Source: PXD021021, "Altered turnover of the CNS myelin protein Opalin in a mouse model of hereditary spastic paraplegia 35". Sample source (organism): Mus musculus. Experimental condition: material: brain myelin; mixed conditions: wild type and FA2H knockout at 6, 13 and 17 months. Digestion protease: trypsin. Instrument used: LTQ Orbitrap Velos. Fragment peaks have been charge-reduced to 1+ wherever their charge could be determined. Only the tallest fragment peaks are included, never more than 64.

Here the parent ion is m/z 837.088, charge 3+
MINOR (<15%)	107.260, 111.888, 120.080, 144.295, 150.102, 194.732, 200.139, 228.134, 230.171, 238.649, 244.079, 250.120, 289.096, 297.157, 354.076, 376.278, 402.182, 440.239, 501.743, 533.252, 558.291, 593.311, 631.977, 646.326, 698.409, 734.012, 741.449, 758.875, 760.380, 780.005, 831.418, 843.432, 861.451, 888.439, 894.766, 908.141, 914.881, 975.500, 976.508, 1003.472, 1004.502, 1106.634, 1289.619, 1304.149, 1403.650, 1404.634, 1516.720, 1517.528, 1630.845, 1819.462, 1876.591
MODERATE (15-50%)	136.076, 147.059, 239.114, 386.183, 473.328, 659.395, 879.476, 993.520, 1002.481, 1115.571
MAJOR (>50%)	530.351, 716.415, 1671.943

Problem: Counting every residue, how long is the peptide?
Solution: 20 amino acid residues.

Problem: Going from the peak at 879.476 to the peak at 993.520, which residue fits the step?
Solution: A difference of 114.044 is observed; it matches asparagine (N), residue mass 114.043.

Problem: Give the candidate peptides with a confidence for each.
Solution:
1. THFFLNAGNLC[+71.0371]NLNYGEGPK[+229.1629] - very strong, 99%

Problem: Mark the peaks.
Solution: y5 at 716.42, y3 at 530.35, y6 at 879.48, y2 at 473.33, y7 at 993.52, b2 at 239.11, b3 at 386.18, b9 at 1002.48, y4 at 659.40, b10 at 1115.57, immonium Y at 136.08, y1 at 376.28, b6 at 760.38, b7 at 831.42, b8 at 888.44, b4 at 533.25, int(LN) at 228.13, y7-NH3 at 976.51, int(C[+71.0371]N) at 289.10, b5 at 646.33, int(LN-CO) at 200.14, b10(2+) at 558.29, b13(2+) at 758.88, immonium F at 120.08, b9(2+) at 501.74, int(NLC[+71.0371]) at 402.18, intact tag at 230.17, b11 at 1289.62, b13 at 1516.72, y5-H2O at 698.41, b12 at 1403.65, y6(2+) at 440.24, y7-H2O at 975.50

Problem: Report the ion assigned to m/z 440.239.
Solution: m/z: 440.239 | Ion: y6(2+) | Description: the last 6 residues (YGEGPK), charge 2+

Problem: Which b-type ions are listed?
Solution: b2, b3, b4, b5, b6, b7, b8, b9, b10, b11, b12 and b13.

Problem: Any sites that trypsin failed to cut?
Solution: No, none.